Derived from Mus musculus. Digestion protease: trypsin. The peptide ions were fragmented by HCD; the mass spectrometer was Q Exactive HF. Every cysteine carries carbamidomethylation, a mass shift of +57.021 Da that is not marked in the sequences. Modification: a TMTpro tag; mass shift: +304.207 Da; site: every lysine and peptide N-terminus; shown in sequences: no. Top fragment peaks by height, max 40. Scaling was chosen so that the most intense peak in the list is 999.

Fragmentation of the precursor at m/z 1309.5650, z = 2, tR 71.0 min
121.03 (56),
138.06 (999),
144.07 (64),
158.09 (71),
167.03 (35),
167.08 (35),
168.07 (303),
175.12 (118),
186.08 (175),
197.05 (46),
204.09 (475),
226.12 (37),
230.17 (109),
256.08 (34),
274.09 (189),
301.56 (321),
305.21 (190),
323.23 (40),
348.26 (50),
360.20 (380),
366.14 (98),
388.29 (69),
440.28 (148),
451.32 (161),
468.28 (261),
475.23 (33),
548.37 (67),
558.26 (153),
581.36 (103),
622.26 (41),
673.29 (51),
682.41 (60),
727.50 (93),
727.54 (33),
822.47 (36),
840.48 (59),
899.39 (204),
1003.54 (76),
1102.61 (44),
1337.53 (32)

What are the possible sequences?
  YLTGTYVQEES[Phospho]PEDM[Oxidation]DAGGR, 99%

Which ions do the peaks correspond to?
mz,ion
158.09,y1-NH3
175.12,y1
305.21,intact tag
360.20,y4
440.28,a1
468.28,b1
475.23,y5
558.26,y6-CH4SO
581.36,b2
622.26,y6
673.29,y7-CH4SO
682.41,b3
822.47,b5-H2O
840.48,b5
899.39,y9-CH4SO
1003.54,b6
1102.61,b7

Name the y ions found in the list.
y1, y4, y5 and y6.

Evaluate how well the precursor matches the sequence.
Taking 1309.5681 as the calculated m/z, the error equals -2.3 ppm.

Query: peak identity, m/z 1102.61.
At m/z 1102.61 the ion is b7, which denotes the first 7 residues (YLTGTYV), charge 1+.